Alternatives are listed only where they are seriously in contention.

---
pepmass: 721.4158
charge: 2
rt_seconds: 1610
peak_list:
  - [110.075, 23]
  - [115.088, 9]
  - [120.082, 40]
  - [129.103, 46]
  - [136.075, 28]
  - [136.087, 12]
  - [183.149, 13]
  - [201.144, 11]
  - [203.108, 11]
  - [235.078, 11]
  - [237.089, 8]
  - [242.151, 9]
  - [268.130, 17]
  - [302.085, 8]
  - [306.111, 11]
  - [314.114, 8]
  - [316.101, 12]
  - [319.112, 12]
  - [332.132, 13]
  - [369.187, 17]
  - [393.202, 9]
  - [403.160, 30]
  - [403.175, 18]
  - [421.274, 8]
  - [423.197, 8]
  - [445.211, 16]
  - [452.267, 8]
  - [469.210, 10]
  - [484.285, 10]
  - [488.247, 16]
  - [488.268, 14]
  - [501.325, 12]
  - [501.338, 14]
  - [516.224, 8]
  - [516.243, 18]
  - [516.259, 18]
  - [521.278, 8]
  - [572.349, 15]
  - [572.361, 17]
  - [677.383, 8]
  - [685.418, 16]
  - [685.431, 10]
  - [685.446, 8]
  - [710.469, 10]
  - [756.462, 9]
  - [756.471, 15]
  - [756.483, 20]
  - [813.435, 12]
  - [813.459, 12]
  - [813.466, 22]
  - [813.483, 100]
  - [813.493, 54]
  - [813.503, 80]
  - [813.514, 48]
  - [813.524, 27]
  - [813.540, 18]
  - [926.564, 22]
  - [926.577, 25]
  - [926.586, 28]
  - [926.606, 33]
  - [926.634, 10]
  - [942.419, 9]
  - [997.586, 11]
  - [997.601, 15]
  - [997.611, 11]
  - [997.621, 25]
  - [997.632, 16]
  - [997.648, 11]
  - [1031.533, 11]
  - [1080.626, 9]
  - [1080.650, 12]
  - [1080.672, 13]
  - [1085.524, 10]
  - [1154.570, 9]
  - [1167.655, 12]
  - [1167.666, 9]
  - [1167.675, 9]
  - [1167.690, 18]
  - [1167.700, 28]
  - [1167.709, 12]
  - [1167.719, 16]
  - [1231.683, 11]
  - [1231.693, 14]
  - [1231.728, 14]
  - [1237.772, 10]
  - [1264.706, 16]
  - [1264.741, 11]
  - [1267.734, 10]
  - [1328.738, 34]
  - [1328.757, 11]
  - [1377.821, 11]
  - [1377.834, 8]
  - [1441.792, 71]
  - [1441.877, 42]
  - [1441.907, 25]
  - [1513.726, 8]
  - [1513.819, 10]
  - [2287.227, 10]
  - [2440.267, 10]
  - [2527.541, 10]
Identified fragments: y9 813.493, y14 1328.738, y10 926.577, b5 516.243, y13-CH4SO 1167.690, b4 445.211, a5 488.247, y6 572.349, y8 756.471, a2 183.149, y12-CH4SO 1080.650, y11 997.611, y14-CH4SO 1264.741, y13 1231.683, y7 685.431, y5-NH3 484.285, b13 1267.734
Peptide call: IPSM[Oxidation]AIGAIAGRIVG
Match confidence: 90%
Calculated mass: 1440.8123 Da | Precursor mass error: +3.3 ppm | Matched intensity: 17% | Backbone bonds with an ion: 9 of 14 | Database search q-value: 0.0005 | Species: Homo sapiens | Measured neutral mass: 1440.817 Da | Residues whose order the peaks leave open: S3-M4, A10-I13, V14-G15

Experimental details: Species sampled: Homo sapiens. The sample: run type: fraction series; strain: IHW09090; material: HLA-homozygous B lymphoblastoid cells; medium: RPMI with 15% fetal bovine serum and sodium pyruvate; extract: HLA-DQ-bound peptides (SPVL3 antibody affinity eluate); fraction: RP-HPLC fraction 25. Prep note: protease digestion skipped. Note that the instrument was TripleTOF 5600.